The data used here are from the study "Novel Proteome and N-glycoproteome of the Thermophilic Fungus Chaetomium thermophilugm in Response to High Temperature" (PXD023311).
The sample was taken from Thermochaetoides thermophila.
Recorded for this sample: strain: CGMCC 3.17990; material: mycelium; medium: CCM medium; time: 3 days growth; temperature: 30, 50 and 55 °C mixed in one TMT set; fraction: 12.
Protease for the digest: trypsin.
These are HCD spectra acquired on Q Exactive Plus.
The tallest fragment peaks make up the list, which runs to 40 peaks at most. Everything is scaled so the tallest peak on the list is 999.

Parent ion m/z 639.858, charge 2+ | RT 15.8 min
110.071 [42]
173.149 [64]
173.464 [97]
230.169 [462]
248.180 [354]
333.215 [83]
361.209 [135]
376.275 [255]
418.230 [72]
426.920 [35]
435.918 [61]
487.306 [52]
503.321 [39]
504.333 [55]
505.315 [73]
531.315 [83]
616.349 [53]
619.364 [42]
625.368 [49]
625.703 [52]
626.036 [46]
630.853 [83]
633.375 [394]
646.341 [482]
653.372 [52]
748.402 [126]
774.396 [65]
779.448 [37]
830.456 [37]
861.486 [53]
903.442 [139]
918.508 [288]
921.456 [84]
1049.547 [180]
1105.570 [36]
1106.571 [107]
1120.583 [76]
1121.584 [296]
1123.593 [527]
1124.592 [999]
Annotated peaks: {"376.275": "y1 +K(+229.16)", "505.315": "y2 +E", "633.375": "y3 +Q", "748.402": "y4 +D", "861.486": "y5 +L", "918.508": "y6 +G", "361.209": "b1 +(+229.16)-M", "418.230": "b2 +G", "531.315": "b3 +L", "646.341": "b4 +D", "774.396": "b5 +Q", "903.442": "b6 +E", "487.306": "y2-H2O", "616.349": "y3-NH3", "333.215": "a1", "503.321": "a3", "630.853": "precursor-H2O++", "230.169": "cleaved tag"}
Top candidate: (+229.16)-MGLDQEK(+229.16)
Posterior probability: 0.99
Alternative assignments: n/a
Modified residues: a TMT 6/10/11-plex tag on the N-terminus and a TMT 6/10/11-plex tag on K7 | Calculated mass: 1277.7055 Da | Protein's organism: Chaetomium thermophilum | Order not fixed by the main ion series: none